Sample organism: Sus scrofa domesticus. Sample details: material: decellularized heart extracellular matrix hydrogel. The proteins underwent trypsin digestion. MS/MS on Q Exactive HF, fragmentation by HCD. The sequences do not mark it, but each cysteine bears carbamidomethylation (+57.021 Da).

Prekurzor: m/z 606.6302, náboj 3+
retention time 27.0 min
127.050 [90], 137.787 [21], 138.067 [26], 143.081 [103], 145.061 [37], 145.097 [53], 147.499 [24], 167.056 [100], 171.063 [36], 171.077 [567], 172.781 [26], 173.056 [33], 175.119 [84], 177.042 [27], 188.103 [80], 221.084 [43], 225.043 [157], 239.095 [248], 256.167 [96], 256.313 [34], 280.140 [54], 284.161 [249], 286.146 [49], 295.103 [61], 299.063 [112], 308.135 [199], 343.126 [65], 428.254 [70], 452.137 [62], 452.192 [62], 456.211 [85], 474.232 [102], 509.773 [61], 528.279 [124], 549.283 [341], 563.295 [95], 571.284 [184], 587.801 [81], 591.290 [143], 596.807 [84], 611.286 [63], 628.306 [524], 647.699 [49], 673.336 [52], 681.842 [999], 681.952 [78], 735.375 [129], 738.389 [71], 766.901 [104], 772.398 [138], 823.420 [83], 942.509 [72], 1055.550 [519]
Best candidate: GDP(+15.99)GLP(+15.99)GHP(+15.99)GLKGP(+15.99)P(+15.99)GER (fair)
Measured neutral mass: 1816.869 Da
Labelled peaks: 145.06: a_2, 173.06: b_2, 175.12: y_1, 284.16: internal-P(+15.99)GL, 286.15: y_2-H2O, 308.14: internal-P(+15.99)GH, 343.13: b_4, 456.21: b_5, 474.23: y_4, 528.28: y_10++, 549.28: y_16+++, 587.80: b_12++, 591.29: internal-P(+15.99)GLP(+15.99)GH, 596.81: y_11++, 673.34: y_13-NH3++, 681.84: y_13++, 738.39: y_14++, 766.90: y_15++, 772.40: y_7, 823.42: y_16++, 942.51: y_9, 1055.55: y_10